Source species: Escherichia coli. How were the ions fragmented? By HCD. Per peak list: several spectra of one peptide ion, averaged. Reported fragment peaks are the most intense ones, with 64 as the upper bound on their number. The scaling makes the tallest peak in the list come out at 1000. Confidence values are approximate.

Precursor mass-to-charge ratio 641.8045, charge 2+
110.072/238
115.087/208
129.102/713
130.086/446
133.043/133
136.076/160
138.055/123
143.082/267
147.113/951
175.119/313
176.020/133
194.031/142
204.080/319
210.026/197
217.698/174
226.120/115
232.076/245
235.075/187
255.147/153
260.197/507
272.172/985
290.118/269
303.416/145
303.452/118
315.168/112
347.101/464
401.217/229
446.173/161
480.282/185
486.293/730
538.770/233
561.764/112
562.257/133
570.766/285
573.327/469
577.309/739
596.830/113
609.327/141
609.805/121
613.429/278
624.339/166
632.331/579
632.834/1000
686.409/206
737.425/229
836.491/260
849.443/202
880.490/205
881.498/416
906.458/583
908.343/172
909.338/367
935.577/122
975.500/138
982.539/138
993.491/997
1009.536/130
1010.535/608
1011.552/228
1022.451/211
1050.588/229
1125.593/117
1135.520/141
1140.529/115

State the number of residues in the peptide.
The peptide has 12 residues.

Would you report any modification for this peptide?
Yes. To report: oxidation on M3 and dioxidation on M6.

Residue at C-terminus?
Lysine, written K.

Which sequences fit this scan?
AAM(+15.99)SGM(+31.99)LSPELK
Confidence: very strong

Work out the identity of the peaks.
mz,ion
993.491,y9
147.113,y1
486.293,y4
129.102,y1-H2O
906.458,y8
260.197,y2
573.327,y5
130.086,y1-NH3
570.766,y10++
290.118,b3
143.082,b2
538.770,y10-CH4SO++
115.087,a2
686.409,y6
849.443,y7
562.257,y10-NH3++
609.805,parent-CH4SO++
226.120,b3-CH4SO
1140.529,y10
561.764,y10-H2O++

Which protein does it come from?
Translation initiation factor IF-2 (infB, P0A705), residues 780 to 791.

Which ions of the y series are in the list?
y1, y2, y4, y5, y6, y7, y8, y9 and y10.

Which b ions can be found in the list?
b2 and b3.